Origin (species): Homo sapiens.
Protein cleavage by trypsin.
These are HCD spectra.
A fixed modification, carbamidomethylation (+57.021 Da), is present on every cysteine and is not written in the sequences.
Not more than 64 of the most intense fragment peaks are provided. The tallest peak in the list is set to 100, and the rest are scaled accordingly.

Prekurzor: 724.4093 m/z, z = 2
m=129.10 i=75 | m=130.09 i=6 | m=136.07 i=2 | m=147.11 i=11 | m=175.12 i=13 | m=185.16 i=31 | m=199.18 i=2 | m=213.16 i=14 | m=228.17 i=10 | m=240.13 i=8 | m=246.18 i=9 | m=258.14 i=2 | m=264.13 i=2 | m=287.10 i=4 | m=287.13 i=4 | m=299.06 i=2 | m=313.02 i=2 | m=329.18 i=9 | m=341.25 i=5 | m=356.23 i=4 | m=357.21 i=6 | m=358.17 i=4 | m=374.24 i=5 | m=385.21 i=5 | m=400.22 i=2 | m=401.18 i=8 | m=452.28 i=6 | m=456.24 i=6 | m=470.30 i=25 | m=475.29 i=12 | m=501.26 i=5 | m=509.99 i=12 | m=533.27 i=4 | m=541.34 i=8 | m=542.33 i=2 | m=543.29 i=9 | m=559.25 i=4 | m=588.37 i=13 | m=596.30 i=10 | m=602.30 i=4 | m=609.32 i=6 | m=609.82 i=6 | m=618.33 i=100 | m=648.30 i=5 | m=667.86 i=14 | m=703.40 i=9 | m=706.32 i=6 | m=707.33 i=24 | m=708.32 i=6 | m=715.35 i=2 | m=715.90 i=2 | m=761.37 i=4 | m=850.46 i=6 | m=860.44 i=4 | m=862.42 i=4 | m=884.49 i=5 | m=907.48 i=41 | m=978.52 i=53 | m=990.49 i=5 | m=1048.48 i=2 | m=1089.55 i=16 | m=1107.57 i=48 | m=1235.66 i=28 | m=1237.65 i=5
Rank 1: IVKEAGFDLTQVK
Est. probability: 99%
Calculated monoisotopic mass: 1446.8082 Da | Precursor error: -2.9 ppm | Share of listed intensity explained: 77% | Cleavages seen: 12 of 12 | From protein: Thioredoxin domain-containing protein 3 (NME8, Q8N427) | Species: Homo sapiens | Measured neutral mass: 1446.804 Da | Order not fixed by the main ion series: none
What each peak is: {"147.11": "y1", "246.18": "y2", "374.24": "y3", "475.29": "y4", "588.37": "y5", "703.40": "y6", "850.46": "y7", "907.48": "y8", "978.52": "y9", "1107.57": "y10", "1235.66": "y11", "618.33": "y11 2+", "667.86": "y12 2+", "213.16": "b2", "341.25": "b3", "470.30": "b4", "541.34": "b5", "860.44": "b8", "129.10": "y1-H2O", "130.09": "y1-NH3", "228.17": "y2-H2O", "356.23": "y3-H2O", "357.21": "y3-NH3", "1089.55": "y10-H2O", "609.32": "y11-H2O 2+", "609.82": "y11-NH3 2+", "452.28": "b4-H2O", "185.16": "a2", "715.90": "p-NH3 2+", "240.13": "KE-H2O internal", "258.14": "KE internal", "329.18": "KEA internal"}